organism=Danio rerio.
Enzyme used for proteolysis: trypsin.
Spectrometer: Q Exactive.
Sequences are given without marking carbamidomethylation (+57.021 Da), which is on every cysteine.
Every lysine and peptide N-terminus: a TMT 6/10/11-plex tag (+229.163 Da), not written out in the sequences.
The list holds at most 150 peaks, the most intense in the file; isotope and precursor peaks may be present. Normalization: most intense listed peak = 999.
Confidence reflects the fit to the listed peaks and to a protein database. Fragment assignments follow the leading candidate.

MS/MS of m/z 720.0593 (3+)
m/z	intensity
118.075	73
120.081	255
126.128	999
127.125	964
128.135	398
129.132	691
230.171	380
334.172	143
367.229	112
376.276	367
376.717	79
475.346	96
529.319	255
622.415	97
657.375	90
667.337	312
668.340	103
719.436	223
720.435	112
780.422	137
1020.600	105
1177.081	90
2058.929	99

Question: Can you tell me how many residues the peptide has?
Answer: The peptide is 15 residues long.

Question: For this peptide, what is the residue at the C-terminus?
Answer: It is lysine (K).

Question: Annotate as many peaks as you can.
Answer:
| m/z | ion |
|---|---|
| 376.276 | y1 +K |
| 475.346 | y2 +V |
| 622.415 | y3 +F |
| 1020.600 | y7 |
| 367.229 | b1 +H |
| 667.337 | b4 +EGN |
| 334.172 | b4^2 |
| 780.422 | b5 +I |
| 120.081 | Imm-F |
| 230.171 | intact tag |
| 126.128 | tag reporter |
| 127.125 | tag reporter |
| 128.135 | tag reporter |
| 129.132 | tag reporter |
| 668.340 | b4 M+1 |

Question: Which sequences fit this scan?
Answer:
* HEGNIFPNPEATFVK	0.99

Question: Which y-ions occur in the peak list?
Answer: y1, y2, y3 and y7.